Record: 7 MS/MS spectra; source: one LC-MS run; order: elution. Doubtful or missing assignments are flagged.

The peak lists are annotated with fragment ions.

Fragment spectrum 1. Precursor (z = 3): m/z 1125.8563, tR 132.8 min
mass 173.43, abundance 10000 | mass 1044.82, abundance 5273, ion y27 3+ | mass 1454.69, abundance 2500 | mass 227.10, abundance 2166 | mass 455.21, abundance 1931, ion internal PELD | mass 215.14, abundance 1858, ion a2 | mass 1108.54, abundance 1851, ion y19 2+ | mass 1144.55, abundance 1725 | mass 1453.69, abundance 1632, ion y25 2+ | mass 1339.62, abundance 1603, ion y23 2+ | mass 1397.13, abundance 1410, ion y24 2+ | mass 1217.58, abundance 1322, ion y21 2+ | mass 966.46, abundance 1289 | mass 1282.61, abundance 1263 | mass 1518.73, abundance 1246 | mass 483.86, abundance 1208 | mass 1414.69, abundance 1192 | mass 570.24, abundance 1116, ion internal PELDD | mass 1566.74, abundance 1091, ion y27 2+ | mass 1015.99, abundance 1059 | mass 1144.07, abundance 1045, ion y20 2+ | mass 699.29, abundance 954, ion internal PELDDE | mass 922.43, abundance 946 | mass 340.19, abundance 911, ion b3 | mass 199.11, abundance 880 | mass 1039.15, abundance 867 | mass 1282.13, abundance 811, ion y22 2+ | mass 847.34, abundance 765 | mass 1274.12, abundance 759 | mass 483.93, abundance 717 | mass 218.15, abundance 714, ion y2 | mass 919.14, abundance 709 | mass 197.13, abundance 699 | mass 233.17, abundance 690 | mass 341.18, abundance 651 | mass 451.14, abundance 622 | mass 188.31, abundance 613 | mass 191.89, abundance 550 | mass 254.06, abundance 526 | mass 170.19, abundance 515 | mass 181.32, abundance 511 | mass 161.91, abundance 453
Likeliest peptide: ELPELDDEFAGEVSEFDTLDEYKKDIEAK as its M+1 isotope
Match confidence: 90%

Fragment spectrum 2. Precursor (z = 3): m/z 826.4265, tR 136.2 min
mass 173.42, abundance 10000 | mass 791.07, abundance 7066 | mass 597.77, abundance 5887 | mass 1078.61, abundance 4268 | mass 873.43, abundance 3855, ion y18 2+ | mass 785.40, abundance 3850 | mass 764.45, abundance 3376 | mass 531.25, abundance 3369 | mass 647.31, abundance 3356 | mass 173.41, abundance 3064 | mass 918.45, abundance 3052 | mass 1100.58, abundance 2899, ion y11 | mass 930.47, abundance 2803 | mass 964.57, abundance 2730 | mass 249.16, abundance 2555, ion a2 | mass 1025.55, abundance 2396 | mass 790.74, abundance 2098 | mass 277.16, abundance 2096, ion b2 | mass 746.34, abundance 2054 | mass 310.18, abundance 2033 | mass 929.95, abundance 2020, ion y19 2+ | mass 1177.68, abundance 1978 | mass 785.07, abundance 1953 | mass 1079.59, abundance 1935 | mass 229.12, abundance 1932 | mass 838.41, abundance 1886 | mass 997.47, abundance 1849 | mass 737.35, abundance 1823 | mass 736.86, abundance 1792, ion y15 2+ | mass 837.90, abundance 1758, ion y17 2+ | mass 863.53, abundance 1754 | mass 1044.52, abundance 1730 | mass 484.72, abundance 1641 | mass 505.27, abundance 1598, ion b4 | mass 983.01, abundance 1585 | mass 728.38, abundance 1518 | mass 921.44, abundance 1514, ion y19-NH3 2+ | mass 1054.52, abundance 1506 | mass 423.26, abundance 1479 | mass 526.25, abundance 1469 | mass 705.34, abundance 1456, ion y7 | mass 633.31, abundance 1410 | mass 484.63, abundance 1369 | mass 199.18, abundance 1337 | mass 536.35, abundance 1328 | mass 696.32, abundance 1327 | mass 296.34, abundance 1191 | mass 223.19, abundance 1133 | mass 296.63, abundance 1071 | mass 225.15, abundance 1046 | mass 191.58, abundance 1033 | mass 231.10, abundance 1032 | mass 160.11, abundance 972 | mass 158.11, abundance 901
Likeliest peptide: LYIDLLAAMGEDAPAVKDDISGAK as its M+1 isotope
Match confidence: 90%

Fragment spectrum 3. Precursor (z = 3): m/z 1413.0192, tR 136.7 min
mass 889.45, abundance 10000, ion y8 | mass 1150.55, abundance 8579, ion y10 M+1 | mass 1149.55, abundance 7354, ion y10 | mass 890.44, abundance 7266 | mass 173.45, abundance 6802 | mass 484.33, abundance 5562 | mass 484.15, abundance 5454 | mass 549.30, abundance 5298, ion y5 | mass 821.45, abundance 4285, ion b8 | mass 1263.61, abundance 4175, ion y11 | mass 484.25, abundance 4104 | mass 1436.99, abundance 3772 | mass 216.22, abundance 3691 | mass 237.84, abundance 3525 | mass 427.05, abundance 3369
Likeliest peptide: ILSAHALDPEDIVSITDDTYSTAVQTTNNPYPENPYAAK as its M+2 isotope
Match confidence: 60%

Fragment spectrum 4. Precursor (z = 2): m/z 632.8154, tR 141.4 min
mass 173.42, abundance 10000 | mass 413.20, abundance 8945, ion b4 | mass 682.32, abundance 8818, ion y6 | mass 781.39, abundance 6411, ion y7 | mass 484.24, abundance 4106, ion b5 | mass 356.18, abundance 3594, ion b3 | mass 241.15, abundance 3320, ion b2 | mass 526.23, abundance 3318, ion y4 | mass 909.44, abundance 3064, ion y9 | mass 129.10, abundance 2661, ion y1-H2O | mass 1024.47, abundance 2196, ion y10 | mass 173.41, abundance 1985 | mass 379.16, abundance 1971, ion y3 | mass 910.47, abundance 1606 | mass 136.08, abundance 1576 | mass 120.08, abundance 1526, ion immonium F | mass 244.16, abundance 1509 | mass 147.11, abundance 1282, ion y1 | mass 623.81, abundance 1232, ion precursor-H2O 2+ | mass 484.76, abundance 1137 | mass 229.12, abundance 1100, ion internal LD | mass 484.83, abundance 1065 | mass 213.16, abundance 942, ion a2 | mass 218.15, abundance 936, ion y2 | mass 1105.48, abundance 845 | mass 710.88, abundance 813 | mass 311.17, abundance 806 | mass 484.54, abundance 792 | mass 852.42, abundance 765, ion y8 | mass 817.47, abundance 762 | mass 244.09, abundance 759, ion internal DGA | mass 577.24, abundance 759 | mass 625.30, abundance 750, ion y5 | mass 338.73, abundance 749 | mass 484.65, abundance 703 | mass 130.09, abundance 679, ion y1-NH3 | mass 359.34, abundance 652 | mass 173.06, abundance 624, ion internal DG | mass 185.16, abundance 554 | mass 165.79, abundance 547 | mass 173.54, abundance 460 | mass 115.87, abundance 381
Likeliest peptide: [+27.9949]-VLDGAVGVFC[+58.0055]AK
Match confidence: 40%

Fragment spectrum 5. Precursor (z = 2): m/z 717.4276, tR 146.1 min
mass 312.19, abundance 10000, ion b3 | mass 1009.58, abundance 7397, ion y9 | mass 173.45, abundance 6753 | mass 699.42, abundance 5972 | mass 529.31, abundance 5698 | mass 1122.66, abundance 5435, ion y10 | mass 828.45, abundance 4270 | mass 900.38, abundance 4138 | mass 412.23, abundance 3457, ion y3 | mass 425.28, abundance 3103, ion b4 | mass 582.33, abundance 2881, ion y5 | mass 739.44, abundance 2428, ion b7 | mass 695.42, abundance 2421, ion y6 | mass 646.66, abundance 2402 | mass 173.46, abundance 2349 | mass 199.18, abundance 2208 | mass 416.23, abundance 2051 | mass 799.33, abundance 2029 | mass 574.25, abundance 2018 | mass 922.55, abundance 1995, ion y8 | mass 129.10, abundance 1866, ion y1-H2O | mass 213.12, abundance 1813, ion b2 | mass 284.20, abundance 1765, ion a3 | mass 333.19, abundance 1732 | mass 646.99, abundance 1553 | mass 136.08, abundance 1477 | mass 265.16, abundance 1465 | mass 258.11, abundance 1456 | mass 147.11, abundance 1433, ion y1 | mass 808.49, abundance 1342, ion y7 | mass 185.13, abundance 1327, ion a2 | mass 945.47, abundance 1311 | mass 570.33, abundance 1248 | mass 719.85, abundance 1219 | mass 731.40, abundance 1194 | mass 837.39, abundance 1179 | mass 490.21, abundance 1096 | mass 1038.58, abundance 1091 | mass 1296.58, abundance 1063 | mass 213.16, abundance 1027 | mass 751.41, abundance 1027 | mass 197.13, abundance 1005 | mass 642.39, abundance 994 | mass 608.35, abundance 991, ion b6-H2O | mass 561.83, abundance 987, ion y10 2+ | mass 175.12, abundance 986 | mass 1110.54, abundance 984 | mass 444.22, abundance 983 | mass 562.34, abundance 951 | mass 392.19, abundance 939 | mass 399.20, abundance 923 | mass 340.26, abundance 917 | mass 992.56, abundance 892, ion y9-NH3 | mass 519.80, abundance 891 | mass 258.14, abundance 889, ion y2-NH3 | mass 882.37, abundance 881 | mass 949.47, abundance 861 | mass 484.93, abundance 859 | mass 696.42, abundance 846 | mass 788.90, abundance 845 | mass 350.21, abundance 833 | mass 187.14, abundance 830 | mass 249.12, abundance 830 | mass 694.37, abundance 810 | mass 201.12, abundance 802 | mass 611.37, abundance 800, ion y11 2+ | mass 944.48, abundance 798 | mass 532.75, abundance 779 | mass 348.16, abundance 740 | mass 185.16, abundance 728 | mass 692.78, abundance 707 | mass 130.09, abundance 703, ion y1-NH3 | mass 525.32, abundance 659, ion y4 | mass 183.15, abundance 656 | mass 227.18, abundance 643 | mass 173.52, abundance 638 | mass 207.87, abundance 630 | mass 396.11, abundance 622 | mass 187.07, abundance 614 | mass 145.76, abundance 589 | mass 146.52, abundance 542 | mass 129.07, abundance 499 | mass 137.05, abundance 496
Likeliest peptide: [Formyl]-ALVLSNLLGIHQK
Match confidence: 85%

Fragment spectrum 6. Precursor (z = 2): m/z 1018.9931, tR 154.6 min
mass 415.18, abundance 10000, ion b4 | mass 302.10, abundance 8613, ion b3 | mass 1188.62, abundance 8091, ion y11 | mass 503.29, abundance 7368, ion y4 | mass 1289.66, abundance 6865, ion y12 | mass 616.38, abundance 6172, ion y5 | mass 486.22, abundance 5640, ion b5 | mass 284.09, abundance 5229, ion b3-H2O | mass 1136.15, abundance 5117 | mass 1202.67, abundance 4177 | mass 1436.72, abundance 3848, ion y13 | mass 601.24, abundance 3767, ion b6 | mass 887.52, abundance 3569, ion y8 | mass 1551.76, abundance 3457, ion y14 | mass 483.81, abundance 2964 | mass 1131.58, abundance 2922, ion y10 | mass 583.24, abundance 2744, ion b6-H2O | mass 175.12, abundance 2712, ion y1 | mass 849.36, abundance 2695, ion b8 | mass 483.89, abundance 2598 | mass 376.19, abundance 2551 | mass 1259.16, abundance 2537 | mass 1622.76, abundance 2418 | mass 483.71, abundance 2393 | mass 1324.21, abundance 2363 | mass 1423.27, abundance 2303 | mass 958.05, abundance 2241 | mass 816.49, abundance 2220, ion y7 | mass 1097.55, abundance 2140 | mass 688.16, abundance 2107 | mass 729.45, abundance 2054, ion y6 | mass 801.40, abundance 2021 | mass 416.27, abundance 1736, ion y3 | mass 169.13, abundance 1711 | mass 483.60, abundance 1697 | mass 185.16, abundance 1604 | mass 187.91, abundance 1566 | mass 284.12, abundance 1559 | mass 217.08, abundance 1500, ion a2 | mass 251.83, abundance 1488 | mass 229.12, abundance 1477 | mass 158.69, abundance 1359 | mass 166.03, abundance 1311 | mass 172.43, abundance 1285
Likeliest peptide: [Formyl]-ESGLADFTGDEASILSQIR
Match confidence: 90%

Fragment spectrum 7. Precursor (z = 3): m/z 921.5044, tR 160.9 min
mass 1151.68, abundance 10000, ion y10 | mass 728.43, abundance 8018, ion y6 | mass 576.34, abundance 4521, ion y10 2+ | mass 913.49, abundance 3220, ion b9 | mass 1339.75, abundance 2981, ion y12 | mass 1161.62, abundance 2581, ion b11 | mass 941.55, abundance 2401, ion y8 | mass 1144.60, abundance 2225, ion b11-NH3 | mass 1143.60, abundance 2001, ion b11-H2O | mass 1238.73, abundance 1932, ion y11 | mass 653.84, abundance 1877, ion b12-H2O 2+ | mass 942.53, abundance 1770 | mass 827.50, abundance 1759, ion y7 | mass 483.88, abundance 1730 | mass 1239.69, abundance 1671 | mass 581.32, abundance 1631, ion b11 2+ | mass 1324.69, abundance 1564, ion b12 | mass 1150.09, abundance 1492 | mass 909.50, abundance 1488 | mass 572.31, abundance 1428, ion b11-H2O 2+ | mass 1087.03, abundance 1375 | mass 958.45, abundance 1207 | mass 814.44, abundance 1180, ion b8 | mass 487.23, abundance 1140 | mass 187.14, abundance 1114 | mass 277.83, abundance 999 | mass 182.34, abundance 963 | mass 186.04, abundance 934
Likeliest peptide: AASGLDK[Carboxymethyl]LVFTYVTSPLNVPTIIER
Match confidence: 35%

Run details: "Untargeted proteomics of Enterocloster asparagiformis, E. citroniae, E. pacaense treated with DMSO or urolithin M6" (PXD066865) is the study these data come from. Sample details: material: cell lysate; treatment: vehicle (DMSO); time: 4 h. Protease: trypsin. What were the spectra measured on? Orbitrap Fusion.